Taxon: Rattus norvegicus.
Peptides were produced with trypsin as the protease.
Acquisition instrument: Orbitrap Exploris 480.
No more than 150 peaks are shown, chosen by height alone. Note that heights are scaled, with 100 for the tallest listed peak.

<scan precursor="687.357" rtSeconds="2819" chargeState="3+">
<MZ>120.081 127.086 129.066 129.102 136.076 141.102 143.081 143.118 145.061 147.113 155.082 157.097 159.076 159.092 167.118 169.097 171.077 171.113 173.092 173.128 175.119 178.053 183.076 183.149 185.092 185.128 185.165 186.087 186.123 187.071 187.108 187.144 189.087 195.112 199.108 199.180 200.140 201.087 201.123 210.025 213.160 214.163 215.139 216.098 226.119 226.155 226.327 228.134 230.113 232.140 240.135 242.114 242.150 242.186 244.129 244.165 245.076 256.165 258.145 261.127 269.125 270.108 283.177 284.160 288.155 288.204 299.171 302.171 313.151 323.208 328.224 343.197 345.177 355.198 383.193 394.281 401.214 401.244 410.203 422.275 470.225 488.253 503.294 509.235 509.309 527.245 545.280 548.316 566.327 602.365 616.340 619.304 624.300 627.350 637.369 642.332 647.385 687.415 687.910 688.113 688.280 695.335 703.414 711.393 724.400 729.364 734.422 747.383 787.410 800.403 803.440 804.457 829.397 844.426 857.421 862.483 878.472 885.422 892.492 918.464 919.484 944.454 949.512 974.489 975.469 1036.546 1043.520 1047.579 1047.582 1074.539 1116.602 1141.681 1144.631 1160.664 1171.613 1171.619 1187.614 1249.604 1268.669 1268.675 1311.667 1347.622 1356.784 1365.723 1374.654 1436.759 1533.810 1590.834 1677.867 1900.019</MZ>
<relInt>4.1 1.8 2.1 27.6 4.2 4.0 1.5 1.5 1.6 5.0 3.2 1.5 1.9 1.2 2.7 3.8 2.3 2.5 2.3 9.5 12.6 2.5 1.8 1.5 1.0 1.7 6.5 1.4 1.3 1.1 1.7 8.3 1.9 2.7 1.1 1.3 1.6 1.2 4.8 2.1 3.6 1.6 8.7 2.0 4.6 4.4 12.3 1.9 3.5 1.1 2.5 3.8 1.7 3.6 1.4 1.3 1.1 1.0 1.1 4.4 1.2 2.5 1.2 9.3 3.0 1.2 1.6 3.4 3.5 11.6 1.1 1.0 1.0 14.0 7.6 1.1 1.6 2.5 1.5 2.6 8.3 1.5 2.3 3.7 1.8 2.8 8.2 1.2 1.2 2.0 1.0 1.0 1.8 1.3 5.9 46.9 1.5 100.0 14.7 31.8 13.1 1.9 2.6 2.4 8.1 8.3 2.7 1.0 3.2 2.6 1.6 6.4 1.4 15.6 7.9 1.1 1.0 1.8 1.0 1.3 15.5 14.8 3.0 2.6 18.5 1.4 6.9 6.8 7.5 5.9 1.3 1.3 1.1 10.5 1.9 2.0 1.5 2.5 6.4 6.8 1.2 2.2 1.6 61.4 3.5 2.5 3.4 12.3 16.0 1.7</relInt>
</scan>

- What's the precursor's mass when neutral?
  Using (m/z − 1.00728) × 3, the mass is 2059.049 Da.

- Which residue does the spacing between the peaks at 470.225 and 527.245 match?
  The gap comes to 57.020. The residue that fits is glycine (G), residue mass 57.021.

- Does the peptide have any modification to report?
  Yes. On the peptide: cyclisation to pyroglutamate on the N-terminus.

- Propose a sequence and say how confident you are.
  [Gln->pyro-Glu]-QASISGPAPPKVSGASPGGQQR, near certain

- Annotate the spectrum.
  y(1) at 175.119, y(4) at 488.253, y(5) at 545.280, y(6) at 642.332, y(7) at 729.364, y(8) at 800.403, y(9) at 857.421, y(10) at 944.454, y(11) at 1043.520, y(12) at 1171.619, y(13) at 1268.669, y(14) at 1365.723, y(15) at 1436.759, y(16) at 1533.810, y(17) at 1590.834, y(18) at 1677.867, b(2) at 183.076, b(3) at 270.108, b(4) at 383.193, b(5) at 470.225, b(6) at 527.245, b(7) at 624.300, b(8) at 695.335, b(12) at 1116.602, y(17)-NH3^2 at 787.410, b(6)-H2O at 509.235, a(2) at 155.082, a(3) at 242.114, a(4) at 355.198, internal GA at 129.066, internal PA-CO at 141.102, internal SG at 145.061, internal SP-CO at 157.097, internal AS at 159.076, internal PP-CO at 167.118, internal PA at 169.097, internal SI-CO at 173.128, internal SP at 185.092, internal GQ at 186.087, internal VS at 187.108, internal PP at 195.112, internal SI at 201.123, internal SGA at 216.098, internal GPA at 226.119, internal PK at 226.155, internal ISG-H2O at 240.135, internal VSG at 244.129, internal ISG at 258.145, internal SIS at 288.155, internal SGPA at 313.151, internal PPK at 323.208, internal SISG at 345.177, internal PPKV at 422.275, internal PPKVS at 509.309, internal PPKVSG at 566.327
Probable co-eluting peptide: TLLKDTTVTGLGR, 2+, precursor 687.90. Ions: b(2) at 215.139, y(2) at 232.140, b(3) at 328.224, y(5) at 503.294, y(6) at 602.365, y(7) at 703.414, y(8) at 804.457, y(9) at 919.484, y(10) at 1047.579, y(11) at 1160.664